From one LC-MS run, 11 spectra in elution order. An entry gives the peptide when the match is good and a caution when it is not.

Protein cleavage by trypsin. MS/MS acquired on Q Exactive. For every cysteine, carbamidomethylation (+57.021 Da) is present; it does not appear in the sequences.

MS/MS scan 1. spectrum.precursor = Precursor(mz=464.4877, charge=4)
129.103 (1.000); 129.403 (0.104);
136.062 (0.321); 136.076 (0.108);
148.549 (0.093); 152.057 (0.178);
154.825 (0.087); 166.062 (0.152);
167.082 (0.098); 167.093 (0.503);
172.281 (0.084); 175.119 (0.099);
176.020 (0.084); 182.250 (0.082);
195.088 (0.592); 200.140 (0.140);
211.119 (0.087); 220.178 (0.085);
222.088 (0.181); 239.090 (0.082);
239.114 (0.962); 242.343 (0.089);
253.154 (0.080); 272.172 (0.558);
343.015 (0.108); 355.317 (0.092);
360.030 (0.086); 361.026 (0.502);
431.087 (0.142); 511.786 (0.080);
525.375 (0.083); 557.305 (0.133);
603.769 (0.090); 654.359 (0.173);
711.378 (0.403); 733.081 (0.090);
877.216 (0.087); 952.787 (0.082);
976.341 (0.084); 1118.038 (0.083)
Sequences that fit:
1) THPSAKCYAKGPGVEPR	good, 90%
Identified fragments:
136.076,imm. Y
175.119,y1
211.119,a2
239.114,b2
272.172,y2
557.305,y5
654.359,y6
711.378,y7

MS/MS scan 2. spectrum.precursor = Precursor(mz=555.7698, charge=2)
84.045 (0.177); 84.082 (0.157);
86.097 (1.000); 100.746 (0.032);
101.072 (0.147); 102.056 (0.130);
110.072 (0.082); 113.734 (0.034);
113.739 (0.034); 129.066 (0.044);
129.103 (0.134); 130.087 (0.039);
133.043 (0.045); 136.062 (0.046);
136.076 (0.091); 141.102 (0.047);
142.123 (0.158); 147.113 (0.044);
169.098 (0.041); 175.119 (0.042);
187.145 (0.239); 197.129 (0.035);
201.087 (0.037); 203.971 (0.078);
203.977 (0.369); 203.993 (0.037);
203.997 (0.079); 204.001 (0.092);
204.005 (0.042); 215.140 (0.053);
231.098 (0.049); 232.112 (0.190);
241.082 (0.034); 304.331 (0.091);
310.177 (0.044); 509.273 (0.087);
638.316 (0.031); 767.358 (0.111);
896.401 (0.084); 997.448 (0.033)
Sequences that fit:
1) ITEEEAQYK	firm, 99%
Identified fragments:
84.045,imm. E-H2O
84.082,imm. K-NH3
86.097,imm. L/I
101.072,imm. Q
102.056,imm. E
129.103,y1-H2O
130.087,y1-NH3
136.076,imm. Y
147.113,y1
187.145,a2
197.129,b2-H2O
201.087,int. EA
215.140,b2
231.098,int. TE
310.177,y2
509.273,y4
638.316,y5
767.358,y6
896.401,y7
997.448,y8

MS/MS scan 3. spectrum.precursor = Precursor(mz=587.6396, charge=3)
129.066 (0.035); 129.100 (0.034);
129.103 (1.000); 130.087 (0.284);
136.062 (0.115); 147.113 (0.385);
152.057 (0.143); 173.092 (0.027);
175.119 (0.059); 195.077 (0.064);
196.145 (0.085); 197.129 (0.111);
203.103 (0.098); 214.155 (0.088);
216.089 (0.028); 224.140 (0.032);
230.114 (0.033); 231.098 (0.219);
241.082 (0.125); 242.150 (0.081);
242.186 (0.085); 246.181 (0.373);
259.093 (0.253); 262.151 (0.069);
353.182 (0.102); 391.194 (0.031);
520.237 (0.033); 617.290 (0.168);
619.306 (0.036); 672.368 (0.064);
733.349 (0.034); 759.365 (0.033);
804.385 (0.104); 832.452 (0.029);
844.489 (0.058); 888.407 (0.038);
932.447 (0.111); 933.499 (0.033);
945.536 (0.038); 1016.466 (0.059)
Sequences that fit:
1) EEIKQEATETRAEVK	good, 90%
Identified fragments:
129.103,y1-H2O
130.087,y1-NH3
147.113,y1
231.098,a2
241.082,b2-H2O
246.181,y2
259.093,b2
832.452,y7
933.499,y8

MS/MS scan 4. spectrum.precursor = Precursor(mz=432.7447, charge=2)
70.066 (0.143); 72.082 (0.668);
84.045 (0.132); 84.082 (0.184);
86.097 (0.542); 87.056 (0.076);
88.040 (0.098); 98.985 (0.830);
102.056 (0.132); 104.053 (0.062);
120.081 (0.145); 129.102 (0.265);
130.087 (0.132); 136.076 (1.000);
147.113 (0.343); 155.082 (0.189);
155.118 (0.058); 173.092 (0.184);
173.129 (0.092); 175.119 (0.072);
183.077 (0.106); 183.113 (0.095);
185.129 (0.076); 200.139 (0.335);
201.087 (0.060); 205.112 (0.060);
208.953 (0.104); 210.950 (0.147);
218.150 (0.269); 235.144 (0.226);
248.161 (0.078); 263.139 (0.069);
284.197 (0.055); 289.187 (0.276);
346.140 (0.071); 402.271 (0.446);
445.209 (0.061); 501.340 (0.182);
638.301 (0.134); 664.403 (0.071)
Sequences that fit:
1) EAYVIAAK	firm, 98%
Identified fragments:
72.082,imm. V
84.045,imm. E-H2O
84.082,imm. K-NH3
86.097,imm. L/I
102.056,a1
129.102,y1-H2O
130.087,y1-NH3
136.076,imm. Y
147.113,y1
173.092,a2
183.077,b2-H2O
185.129,int. IA
200.139,y2-H2O
201.087,b2
218.150,y2
235.144,int. YV-CO
263.139,int. YV
284.197,int. VIA
289.187,y3
346.140,b3-H2O
402.271,y4
445.209,b4-H2O
501.340,y5
664.403,y6

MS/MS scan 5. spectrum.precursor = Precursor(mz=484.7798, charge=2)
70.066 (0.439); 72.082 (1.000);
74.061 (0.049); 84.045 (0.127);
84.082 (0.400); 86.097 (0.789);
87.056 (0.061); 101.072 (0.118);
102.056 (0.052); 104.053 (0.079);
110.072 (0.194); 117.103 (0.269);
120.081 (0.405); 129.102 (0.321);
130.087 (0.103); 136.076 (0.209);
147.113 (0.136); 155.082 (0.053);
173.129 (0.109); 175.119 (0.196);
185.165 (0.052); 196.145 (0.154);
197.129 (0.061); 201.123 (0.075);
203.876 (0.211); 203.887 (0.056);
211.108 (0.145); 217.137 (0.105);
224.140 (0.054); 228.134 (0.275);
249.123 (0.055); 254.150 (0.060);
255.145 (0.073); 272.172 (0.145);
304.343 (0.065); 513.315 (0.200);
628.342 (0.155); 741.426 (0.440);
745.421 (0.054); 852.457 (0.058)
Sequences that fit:
1) VQIDQLPR	good, 90%
Identified fragments:
70.066,imm. P
72.082,imm. V
84.045,imm. Q-NH3
86.097,imm. L/I
101.072,imm. Q
175.119,y1
211.108,b2-NH3
228.134,b2
255.145,y2-NH3
272.172,y2
513.315,y4
628.342,y5
741.426,y6
852.457,y7-NH3

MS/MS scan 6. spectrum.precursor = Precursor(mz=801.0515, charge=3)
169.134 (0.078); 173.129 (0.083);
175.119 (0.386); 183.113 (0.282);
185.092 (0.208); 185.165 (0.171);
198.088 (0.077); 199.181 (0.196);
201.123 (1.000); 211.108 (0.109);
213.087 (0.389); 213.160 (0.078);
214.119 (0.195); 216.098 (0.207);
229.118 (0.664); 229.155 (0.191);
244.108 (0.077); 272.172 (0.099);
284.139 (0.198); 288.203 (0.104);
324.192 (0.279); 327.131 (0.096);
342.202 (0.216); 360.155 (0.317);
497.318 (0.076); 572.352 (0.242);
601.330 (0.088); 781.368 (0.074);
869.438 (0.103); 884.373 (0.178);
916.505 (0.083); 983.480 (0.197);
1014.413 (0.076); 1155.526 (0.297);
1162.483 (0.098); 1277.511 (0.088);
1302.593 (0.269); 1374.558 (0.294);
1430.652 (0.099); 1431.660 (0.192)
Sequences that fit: not identified

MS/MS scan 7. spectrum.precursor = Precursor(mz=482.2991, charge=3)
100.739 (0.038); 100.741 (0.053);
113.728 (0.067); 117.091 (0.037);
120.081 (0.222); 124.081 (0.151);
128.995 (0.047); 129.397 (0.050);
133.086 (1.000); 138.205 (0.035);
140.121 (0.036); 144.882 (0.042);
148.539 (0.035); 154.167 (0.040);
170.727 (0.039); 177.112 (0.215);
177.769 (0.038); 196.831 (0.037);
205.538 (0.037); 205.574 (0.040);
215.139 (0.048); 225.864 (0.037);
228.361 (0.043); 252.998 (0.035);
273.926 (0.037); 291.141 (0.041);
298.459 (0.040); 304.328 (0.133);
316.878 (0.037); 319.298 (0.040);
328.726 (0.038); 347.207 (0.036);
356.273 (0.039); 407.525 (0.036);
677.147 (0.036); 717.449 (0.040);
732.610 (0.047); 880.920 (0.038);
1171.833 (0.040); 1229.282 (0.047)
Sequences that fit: unassigned

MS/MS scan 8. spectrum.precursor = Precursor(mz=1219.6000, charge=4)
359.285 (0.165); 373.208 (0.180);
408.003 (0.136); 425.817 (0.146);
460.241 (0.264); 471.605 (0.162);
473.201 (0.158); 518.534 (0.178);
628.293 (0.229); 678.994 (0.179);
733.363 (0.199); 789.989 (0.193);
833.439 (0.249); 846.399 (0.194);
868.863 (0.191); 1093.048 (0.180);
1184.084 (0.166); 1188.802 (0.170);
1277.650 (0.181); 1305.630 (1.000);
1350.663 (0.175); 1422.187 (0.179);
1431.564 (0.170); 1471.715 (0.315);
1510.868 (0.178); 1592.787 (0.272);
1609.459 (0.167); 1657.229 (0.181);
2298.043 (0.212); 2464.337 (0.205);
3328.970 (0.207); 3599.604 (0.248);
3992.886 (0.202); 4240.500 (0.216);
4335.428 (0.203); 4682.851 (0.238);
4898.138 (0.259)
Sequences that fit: no peptide assigned

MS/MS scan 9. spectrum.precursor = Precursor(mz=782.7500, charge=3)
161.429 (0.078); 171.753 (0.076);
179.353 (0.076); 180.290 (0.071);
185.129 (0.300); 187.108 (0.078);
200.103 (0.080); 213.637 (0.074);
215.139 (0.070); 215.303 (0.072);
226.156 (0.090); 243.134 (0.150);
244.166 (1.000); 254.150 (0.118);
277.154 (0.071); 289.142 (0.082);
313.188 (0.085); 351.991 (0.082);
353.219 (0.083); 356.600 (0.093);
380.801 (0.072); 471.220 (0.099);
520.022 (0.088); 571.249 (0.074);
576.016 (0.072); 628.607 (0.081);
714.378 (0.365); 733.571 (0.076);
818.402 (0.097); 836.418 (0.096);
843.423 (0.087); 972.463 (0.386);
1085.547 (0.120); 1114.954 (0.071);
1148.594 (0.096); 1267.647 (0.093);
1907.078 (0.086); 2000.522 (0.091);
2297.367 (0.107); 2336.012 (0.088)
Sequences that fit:
1) AISVNTSYLAQILEEGADNIPK	good, 90%
Identified fragments:
185.129,b2
187.108,int. SV
200.103,int. AQ
215.139,int. LE-CO
226.156,y2-H2O
243.134,int. LE
244.166,y2
254.150,b3-H2O
277.154,int. YL
313.188,int. LAQ
353.219,b4-H2O
714.378,y7
818.402,b8-H2O
836.418,b8
843.423,y8
972.463,y9
1085.547,y10
1148.594,b11

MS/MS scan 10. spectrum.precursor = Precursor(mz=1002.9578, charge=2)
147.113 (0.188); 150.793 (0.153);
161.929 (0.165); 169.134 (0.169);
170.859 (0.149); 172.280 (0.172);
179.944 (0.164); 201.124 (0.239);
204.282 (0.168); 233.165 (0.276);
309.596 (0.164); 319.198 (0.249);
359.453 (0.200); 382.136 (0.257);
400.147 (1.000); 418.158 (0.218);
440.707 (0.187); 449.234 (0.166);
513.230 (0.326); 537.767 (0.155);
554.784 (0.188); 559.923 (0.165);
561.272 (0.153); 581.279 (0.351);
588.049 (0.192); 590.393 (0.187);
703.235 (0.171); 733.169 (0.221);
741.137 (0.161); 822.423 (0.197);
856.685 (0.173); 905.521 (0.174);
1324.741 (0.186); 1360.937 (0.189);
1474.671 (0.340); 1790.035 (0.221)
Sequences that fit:
1) DGSGTIDFNEFLQMMTAK	good, 90%
Identified fragments:
147.113,y1
201.124,y2-NH3
319.198,y3
400.147,b5-H2O
418.158,b5
513.230,b6-H2O
581.279,y5
822.423,y7
1474.671,y12

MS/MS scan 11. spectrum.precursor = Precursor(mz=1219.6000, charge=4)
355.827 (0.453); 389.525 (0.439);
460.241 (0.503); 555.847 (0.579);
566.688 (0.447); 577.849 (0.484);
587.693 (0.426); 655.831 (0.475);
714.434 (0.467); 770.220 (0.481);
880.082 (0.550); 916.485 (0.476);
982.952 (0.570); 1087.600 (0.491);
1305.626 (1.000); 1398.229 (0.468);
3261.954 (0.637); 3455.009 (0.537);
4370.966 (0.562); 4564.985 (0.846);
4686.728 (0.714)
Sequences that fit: none found